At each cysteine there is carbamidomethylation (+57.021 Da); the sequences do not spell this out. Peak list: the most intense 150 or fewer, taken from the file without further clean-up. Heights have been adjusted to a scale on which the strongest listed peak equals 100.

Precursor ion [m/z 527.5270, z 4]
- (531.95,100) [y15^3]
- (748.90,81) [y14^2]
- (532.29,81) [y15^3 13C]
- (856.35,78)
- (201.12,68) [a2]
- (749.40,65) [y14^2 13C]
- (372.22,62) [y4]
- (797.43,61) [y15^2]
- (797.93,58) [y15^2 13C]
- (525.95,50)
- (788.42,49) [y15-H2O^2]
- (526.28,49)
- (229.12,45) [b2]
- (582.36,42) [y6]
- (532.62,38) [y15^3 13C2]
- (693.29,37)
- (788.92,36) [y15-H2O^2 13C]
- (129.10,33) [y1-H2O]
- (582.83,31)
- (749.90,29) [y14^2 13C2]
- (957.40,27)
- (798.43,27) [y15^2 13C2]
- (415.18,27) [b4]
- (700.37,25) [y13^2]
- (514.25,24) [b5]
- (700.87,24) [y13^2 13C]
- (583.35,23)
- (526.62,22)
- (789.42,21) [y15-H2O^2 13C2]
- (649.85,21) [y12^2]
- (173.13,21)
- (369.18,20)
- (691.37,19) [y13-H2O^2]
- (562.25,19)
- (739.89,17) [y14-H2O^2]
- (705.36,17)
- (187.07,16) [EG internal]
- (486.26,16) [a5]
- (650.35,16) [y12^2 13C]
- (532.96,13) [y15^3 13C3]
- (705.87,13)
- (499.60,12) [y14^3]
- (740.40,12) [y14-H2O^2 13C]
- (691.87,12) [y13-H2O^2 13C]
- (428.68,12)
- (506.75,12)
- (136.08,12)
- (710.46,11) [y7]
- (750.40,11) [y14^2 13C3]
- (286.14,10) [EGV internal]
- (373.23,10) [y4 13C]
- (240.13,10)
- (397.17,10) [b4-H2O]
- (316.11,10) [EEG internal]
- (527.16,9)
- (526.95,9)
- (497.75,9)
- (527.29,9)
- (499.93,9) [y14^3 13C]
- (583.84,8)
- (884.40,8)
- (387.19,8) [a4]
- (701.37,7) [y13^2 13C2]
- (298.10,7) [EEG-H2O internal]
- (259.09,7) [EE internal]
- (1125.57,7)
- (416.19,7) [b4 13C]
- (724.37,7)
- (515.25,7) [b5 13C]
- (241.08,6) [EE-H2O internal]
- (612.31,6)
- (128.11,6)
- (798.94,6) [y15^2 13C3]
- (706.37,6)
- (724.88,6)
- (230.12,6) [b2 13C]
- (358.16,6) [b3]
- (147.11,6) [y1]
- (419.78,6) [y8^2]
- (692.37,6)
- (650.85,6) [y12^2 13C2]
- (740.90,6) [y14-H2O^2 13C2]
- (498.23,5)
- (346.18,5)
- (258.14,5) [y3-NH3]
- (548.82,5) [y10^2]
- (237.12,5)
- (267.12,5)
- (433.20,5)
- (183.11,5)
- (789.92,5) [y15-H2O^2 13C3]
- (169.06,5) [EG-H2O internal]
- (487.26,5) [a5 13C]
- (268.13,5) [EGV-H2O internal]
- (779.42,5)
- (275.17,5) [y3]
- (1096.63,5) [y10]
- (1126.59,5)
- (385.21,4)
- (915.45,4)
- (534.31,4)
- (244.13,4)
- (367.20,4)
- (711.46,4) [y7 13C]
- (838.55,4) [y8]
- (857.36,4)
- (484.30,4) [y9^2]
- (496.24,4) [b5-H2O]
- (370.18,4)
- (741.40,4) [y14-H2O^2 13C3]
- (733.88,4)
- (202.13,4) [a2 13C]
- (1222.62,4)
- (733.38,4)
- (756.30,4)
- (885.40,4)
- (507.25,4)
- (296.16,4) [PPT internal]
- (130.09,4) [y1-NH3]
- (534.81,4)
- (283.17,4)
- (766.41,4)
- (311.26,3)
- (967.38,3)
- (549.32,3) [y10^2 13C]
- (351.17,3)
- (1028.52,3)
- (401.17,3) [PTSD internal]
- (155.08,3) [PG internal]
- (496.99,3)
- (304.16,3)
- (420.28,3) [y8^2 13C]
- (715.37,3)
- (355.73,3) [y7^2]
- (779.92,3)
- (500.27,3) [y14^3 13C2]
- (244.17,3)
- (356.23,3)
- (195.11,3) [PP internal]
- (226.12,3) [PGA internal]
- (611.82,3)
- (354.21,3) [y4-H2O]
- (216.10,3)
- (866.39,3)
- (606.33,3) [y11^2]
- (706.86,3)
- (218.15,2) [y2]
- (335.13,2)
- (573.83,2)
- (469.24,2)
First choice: VEEGVPPTSDEEKKPIPGAK 99%
Modifications: none | Elemental formula: C92H151N23O33 | Calculated monoisotopic mass: 2106.0845 Da | Mass error: -2.6 ppm | Source protein: Small muscular protein (SMPX, Q9UHP9) | Protein positions: 42-61 | Precursor neutral mass: 2106.079 Da

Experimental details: Origin (species): Homo sapiens. Fragmentation type: HCD.